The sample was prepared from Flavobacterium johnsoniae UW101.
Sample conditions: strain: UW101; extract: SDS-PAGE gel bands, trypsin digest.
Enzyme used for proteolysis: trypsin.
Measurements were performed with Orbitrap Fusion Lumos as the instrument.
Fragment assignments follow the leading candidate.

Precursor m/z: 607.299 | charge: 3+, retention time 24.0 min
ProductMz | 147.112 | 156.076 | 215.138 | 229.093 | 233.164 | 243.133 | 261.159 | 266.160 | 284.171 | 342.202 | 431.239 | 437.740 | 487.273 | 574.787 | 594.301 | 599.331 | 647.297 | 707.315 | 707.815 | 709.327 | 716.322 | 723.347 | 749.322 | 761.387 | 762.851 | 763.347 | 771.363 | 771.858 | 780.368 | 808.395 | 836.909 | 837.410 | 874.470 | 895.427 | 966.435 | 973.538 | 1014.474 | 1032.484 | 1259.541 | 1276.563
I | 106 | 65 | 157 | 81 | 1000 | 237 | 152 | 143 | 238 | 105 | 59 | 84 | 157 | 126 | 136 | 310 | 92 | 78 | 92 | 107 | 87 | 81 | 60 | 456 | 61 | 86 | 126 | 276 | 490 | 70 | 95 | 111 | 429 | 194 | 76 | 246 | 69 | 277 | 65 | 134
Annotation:
  147.112 y1 +K
  284.171 y2 +H
  431.239 y3 +F
  594.301 y4 +Y
  709.327 y5 +D
  808.395 y6 +V
  895.427 y7 +S
  1032.484 y8 +H
  723.347 y12^2+
  780.368 y13^2+ +N
  836.909 y14^2+ +I
  261.159 b2 +FI
  266.160 y2-H2O
  1014.474 y8-H2O
  771.858 y13-NH3^2+
  233.164 a2
  229.093 internal NN
  837.410 y14^2+ 13C
Peptide candidates: {"FINNNGKHSVDYFHK": "99%"}
PTMs: none
Molecular formula: C83H118N24O23
Calculated monoisotopic mass: 1818.8802 Da
Protein match: succinate dehydrogenase (Fjoh_0676, A5FM52)
Protein positions: 518-532